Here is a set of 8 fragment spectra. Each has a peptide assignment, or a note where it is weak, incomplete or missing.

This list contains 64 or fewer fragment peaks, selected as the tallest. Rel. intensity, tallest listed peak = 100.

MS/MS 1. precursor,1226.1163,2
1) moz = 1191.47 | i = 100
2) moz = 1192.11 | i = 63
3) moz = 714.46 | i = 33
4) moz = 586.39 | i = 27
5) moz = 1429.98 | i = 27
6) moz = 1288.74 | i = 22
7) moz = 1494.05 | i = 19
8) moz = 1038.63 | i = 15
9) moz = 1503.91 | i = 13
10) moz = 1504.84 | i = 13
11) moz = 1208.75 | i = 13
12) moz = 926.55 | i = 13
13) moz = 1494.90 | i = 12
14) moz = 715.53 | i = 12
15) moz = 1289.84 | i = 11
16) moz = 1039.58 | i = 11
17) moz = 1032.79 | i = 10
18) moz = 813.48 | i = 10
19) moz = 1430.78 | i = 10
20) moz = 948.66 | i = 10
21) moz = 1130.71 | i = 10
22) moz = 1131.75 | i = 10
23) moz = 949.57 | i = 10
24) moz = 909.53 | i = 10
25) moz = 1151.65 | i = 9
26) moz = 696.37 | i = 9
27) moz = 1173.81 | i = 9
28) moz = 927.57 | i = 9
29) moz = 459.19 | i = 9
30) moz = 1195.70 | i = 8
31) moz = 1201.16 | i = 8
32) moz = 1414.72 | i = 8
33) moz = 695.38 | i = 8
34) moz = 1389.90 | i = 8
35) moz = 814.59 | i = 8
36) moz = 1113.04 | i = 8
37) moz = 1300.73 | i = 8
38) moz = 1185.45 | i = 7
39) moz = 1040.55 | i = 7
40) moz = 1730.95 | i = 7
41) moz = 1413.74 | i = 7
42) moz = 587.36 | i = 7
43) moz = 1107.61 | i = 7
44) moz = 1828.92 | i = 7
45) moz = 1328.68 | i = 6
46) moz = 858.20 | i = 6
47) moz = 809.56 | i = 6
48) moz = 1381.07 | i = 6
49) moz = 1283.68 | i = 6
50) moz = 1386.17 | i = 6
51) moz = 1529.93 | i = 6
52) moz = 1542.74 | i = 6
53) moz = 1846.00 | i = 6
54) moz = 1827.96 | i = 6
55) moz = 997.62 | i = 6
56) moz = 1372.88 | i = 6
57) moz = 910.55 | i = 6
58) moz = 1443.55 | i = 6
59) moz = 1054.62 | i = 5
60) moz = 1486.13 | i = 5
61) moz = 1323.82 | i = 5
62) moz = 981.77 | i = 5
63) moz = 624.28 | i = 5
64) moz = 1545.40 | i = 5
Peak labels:
459.19,b4
624.28,y5
695.38,y6
909.53,y8
910.55,y8+i
948.66,b8
1032.79,y18^2
1038.63,y9
1039.58,y9+i
1130.71,y20^2
1151.65,y10
1283.68,b11-17
1288.74,y11
1289.84,y11+i
1300.73,b11
1372.88,y12-17
1389.90,y12
1413.74,b12
1503.91,y13
1504.84,y13+i
1542.74,b13
1730.95,y15
1846.00,y16
Proposed peptide: [Formyl]-YPVAFDNINTHIETLAYNSLK
Chance of being right: 0.85
Calculated mass: 2450.2118 Da
Intensity explained: 28%
Measured neutral mass: 2450.218 Da

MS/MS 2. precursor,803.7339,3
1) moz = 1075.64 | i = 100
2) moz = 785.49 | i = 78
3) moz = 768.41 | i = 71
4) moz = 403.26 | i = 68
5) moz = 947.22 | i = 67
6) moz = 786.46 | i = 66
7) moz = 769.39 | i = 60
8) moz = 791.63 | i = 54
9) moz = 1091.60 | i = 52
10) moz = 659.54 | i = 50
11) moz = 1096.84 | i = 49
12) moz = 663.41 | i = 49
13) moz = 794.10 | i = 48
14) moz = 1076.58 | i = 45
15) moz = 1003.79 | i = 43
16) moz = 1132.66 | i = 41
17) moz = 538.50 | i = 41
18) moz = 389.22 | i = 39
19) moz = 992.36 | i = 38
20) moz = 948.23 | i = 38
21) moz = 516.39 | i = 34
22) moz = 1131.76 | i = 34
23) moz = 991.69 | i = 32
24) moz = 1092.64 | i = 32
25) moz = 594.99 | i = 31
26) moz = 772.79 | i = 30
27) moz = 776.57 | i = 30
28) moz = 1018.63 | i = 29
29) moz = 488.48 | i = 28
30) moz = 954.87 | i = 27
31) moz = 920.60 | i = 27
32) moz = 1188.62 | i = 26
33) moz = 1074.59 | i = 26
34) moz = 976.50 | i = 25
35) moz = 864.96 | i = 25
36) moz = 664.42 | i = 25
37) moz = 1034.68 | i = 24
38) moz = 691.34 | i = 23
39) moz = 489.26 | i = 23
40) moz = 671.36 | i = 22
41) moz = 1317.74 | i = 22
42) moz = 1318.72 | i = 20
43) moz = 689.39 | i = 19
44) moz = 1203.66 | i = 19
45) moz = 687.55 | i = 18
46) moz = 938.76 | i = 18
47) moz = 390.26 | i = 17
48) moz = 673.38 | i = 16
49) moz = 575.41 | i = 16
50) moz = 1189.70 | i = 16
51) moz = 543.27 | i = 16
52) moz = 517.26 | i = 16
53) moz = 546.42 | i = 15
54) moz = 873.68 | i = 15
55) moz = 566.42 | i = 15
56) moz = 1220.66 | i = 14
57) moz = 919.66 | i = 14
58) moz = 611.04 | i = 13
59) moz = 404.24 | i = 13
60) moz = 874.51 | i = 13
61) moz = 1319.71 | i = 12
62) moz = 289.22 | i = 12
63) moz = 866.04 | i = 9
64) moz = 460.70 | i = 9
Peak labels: nothing assigned
Proposed peptide: unknown
Measured neutral mass: 2408.180 Da

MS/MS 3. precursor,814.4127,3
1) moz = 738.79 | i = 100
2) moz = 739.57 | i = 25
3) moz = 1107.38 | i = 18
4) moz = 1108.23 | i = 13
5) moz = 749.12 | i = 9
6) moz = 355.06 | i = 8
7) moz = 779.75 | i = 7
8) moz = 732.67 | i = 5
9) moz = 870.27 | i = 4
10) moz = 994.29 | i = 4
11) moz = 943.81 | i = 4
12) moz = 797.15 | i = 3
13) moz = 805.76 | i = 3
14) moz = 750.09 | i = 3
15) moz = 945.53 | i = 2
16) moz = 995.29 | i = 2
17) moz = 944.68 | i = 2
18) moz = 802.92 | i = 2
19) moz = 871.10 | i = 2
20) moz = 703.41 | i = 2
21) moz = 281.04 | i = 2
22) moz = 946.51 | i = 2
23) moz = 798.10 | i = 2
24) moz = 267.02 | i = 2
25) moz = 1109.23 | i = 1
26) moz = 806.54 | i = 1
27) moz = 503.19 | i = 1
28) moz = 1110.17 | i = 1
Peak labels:
703.41,b6
738.79,y19^3
749.12,y13^2
805.76,y14^2
870.27,y15^2
943.81,y16^2
945.53,b8
946.51,b8+i
994.29,y17^2
1107.38,y19^2
Proposed peptide: VEPETFEIPQAHEIVIPS[Formyl]YSK
Chance of being right: 0.15
Other contenders: VEPETFEIPQAHEIVIPSYS[Formyl]K (confidence 0.15)
Measured neutral mass: 2440.216 Da

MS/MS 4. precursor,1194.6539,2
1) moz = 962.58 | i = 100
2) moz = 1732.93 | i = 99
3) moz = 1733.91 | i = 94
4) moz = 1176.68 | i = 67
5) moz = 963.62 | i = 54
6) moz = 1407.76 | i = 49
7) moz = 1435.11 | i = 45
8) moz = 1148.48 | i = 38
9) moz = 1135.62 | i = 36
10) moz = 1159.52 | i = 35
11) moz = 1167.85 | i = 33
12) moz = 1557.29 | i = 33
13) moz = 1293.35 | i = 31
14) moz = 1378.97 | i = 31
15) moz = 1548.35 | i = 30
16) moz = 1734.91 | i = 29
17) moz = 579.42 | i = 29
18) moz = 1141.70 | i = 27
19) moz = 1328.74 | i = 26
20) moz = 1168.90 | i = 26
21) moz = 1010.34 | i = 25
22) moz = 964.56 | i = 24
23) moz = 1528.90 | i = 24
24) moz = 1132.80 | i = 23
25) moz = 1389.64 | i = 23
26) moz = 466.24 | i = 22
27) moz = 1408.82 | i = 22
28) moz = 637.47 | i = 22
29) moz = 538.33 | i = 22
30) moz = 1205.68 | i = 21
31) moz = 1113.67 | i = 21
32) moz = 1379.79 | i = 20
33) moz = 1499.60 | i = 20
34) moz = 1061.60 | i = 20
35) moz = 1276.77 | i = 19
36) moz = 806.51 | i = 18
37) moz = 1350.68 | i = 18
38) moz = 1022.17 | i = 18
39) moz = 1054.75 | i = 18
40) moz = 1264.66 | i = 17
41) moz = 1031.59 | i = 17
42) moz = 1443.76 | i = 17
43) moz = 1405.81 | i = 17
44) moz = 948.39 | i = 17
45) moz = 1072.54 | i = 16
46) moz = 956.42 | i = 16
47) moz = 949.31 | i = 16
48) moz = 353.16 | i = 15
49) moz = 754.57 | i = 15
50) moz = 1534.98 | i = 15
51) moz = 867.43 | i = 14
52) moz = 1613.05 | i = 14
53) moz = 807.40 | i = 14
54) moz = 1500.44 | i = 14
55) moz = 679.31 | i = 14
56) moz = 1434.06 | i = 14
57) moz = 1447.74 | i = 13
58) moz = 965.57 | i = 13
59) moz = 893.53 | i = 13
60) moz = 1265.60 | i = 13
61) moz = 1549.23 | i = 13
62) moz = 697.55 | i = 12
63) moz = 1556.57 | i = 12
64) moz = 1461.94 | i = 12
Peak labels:
637.47,b6-18
962.58,y8
963.62,y8+i
1061.60,y9
1148.48,y10
1205.68,y11
1276.77,y12
1405.81,y13
1407.76,b14-18
1408.82,b14-18+i
1534.98,y14
1732.93,y16
1733.91,y16+i
Proposed peptide: ILEVSIPTEEAGSVPEIYSLLK as its M+1 isotope
Chance of being right: 0.90
Calculated mass: 2386.2883 Da
Intensity explained: 34%
Measured neutral mass: 2387.293 Da (M+1 peak)

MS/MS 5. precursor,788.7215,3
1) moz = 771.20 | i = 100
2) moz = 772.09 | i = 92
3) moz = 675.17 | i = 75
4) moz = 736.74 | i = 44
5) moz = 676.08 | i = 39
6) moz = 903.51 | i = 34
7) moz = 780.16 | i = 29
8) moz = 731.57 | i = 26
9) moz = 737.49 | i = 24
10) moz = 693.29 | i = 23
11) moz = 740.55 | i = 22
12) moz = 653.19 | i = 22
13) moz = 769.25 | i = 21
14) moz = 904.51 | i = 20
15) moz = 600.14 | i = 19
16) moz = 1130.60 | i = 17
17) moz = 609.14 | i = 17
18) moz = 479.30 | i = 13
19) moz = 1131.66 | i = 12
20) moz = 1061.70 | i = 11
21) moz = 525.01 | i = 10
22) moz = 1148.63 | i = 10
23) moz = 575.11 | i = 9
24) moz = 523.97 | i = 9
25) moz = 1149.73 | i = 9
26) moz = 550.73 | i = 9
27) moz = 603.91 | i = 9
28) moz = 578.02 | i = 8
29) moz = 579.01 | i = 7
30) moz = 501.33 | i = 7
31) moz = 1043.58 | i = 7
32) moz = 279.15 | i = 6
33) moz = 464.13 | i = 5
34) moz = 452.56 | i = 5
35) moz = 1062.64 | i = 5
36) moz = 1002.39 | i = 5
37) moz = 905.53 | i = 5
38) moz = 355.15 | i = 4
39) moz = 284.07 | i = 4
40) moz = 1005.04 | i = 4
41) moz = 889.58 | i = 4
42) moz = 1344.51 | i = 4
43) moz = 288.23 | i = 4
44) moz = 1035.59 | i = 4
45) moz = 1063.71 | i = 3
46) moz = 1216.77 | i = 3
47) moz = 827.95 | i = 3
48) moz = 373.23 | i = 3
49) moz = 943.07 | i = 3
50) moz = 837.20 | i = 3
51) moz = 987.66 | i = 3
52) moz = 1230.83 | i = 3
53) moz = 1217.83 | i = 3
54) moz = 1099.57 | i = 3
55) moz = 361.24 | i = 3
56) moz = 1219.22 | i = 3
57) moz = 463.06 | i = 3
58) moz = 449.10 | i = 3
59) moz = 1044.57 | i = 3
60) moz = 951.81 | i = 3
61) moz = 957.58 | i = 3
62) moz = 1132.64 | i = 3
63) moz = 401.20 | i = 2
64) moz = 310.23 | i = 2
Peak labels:
401.20,b7^2
464.13,y4
501.33,b5
575.11,y11^2
609.14,b11^2
675.17,y13^2
693.29,y6
731.57,b14^2
771.20,b15-18^2
780.16,b15^2
903.51,y8
904.51,y8+i
1043.58,y10-18
1061.70,y10
1062.64,y10+i
1099.57,b10-18
1130.60,y11-18
1131.66,y11-18+i
1148.63,y11
1149.73,y11+i
1216.77,b11
1217.83,b11+i
Proposed peptide: NGTLDK[Carboxymethyl]NSQTVSGTPITQTESK
Chance of being right: 0.35
Measured neutral mass: 2363.143 Da

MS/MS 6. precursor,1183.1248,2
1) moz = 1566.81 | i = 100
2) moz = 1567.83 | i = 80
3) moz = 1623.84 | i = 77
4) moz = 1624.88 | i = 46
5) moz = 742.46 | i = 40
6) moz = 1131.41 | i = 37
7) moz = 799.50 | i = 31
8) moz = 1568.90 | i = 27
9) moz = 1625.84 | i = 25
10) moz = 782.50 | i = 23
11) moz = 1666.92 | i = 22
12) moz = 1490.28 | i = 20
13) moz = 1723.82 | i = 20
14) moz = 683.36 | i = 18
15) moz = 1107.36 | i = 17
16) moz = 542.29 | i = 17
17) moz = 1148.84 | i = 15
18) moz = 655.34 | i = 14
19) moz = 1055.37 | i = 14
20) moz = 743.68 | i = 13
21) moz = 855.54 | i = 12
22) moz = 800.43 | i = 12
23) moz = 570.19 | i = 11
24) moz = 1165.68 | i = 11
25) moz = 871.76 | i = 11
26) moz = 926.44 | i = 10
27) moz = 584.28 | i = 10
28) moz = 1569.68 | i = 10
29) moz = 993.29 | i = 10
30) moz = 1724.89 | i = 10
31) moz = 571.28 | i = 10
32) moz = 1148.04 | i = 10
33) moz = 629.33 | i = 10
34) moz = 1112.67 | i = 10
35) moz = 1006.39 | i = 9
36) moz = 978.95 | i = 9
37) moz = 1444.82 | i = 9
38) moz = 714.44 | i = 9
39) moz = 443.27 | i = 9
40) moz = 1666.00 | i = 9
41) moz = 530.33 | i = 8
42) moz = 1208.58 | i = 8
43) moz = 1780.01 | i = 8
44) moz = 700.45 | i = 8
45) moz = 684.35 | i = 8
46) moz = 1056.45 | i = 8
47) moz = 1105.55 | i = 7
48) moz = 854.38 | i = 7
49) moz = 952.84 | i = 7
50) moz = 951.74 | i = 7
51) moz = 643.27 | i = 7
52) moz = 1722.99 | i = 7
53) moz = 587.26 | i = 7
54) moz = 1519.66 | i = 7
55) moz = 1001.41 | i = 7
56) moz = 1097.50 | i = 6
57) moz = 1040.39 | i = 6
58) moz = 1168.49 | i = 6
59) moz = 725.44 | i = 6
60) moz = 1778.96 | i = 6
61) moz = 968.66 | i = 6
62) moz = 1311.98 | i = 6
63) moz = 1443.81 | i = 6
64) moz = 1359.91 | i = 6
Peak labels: nothing assigned
Proposed peptide: unidentified
Measured neutral mass: 2364.235 Da

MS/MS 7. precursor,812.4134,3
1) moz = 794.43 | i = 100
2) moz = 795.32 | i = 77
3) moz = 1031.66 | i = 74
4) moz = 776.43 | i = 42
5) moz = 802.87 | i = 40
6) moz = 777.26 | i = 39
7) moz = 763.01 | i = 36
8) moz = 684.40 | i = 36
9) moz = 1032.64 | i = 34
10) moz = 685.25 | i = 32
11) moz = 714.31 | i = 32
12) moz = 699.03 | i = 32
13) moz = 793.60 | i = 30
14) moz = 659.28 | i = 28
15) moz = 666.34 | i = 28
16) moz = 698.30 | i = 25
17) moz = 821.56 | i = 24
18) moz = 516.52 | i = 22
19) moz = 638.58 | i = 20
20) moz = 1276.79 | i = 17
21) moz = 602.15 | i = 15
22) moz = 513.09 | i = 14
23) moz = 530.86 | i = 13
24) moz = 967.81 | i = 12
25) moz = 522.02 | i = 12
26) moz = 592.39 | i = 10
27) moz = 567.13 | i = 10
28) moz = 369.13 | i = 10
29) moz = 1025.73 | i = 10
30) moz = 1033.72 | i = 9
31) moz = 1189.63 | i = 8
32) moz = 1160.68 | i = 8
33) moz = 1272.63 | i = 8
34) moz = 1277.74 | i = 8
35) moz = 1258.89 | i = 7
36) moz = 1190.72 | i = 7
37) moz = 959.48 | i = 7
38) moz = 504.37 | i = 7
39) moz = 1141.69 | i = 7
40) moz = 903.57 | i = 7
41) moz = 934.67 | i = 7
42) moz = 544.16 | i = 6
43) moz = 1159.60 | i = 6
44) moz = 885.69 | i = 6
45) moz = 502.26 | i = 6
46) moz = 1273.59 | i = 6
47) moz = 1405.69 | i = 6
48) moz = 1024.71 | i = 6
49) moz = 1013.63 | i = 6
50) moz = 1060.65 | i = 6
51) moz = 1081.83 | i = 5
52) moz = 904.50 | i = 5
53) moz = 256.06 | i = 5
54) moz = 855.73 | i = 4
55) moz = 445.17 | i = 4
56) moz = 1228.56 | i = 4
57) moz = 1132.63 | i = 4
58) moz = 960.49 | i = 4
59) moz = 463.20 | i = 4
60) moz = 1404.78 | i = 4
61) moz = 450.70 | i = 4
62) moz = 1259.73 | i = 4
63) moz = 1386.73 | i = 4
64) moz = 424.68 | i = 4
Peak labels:
369.13,b4-18
502.26,b5
516.52,y9^2
522.02,b10-18^2
530.86,b10^2
567.13,y10^2
592.39,y5
802.87,y15^2
821.56,y7
903.57,y17^2
934.67,y8
959.48,b9
960.49,b9+i
967.81,y18^2
1013.63,y9-18
1031.66,y9
1032.64,y9+i
1060.65,b10
1081.83,y20^2
1132.63,y10
1141.69,b11-18
1159.60,b11
1160.68,y22^2
1189.63,y11
1190.72,y11+i
1276.79,y12
1277.74,y12+i
1386.73,b14-18
1404.78,b14
Proposed peptide: N[Deamidated]GTLDKNSQTVSGTPITQTESKK
Chance of being right: 0.95
Calculated mass: 2434.2187 Da
Intensity explained: 36%
Measured neutral mass: 2434.218 Da

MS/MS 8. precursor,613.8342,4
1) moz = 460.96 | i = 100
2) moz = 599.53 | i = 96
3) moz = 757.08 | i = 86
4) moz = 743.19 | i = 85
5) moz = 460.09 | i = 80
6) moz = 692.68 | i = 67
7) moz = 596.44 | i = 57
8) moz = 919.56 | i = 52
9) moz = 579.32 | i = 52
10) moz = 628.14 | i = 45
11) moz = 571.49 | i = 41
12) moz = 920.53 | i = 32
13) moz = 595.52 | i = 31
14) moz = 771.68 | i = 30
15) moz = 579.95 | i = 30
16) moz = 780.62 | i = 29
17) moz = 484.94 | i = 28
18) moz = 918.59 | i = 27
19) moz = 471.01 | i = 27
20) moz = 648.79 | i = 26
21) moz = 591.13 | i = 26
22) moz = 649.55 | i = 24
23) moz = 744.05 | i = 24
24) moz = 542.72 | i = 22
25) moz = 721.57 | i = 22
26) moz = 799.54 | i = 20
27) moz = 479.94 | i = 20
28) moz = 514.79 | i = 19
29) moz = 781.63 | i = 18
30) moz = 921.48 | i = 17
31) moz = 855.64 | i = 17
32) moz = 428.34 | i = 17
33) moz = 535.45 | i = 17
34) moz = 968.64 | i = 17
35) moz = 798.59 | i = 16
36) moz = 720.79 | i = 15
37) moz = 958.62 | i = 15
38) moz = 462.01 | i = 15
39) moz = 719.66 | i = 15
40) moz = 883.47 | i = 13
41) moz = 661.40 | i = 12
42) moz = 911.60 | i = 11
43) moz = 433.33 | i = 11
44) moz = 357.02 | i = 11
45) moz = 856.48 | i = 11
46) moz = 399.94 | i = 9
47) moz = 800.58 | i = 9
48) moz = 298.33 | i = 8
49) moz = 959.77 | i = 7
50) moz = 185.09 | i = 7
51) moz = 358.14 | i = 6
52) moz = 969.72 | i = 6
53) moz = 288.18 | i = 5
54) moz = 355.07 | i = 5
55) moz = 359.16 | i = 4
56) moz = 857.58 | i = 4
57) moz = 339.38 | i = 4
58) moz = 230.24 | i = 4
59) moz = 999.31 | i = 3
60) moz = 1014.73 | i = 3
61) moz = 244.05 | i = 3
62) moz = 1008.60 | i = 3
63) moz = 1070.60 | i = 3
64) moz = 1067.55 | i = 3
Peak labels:
185.09,b2
298.33,b3
428.34,b7^2
484.94,b8^2
535.45,b9^2
542.72,y9^2
595.52,y15^3
599.53,y10^2
628.14,b11^2
648.79,y11^2
692.68,y12^2
743.19,y13^2
757.08,y19^3
780.62,y20^3
799.54,y14^2
855.64,b7
856.48,b7+i
883.47,y7
968.64,b8
969.72,b8+i
1067.55,y9-17
Proposed peptide: IALQDKE[Carbamidomethyl]ITSVLSNLHESNKR
Chance of being right: 0.30
Other contenders: IALQD[Carbamidomethyl]KEITSVLSNLHESNKR (confidence 0.25); IALQDK[Carbamidomethyl]EITSVLSNLHESNKR (confidence 0.15)
Measured neutral mass: 2451.308 Da

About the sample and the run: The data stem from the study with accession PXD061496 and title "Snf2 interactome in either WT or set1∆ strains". organism=Saccharomyces cerevisiae. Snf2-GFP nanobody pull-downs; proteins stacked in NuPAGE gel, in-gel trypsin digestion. The proteins had been digested by trypsin. Run on Orbitrap Fusion. Low-resolution MS/MS; allow 0.5 m/z on fragment masses.